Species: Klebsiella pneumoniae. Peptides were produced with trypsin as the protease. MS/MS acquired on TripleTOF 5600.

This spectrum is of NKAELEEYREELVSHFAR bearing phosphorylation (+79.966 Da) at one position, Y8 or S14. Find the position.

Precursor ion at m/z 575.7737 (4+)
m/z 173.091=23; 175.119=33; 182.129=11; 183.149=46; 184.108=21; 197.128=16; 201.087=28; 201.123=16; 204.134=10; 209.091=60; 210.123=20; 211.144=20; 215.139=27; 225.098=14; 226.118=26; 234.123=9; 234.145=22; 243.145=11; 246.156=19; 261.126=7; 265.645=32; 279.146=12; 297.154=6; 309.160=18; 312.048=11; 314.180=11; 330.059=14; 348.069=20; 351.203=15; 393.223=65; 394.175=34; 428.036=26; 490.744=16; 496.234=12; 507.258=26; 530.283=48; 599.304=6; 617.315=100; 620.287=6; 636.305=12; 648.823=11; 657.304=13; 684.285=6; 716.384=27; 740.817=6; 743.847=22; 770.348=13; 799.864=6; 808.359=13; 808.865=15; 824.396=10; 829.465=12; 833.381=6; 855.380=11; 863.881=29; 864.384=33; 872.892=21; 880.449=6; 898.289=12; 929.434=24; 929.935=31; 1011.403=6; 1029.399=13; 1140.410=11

y_5++ at 309.160, y_5 at 617.315 and y_6 at 716.384 will fit Y8 but will not fit S14. Position of the modification: Y8. Written out: NKAELEEY(ph)REELVSHFAR.

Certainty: near certain
Peak identities: internal AE-CO = 173.091, y_1 = 175.119, internal AE = 201.087, internal SH = 225.098, b_2-NH3 = 226.118, b_2 = 243.145, y_2 = 246.156, y_4++ = 265.645, b_3-NH3 = 297.154, y_5++ = 309.160, b_3 = 314.180, y_3 = 393.223, y_11+++ = 496.234, y_4 = 530.283, y_5-H2O = 599.304, y_5 = 617.315, y_6 = 716.384, y_11++ = 743.847, y_12-NH3++ = 799.864, y_12++ = 808.359, y_12++ isotope = 808.865, y_7 = 829.465, b_13-H2O++ = 833.381, y_13-H2O++ = 863.881, y_13-NH3++ = 864.384, y_13++ = 872.892, y_14++ = 929.434, y_14++ isotope = 929.935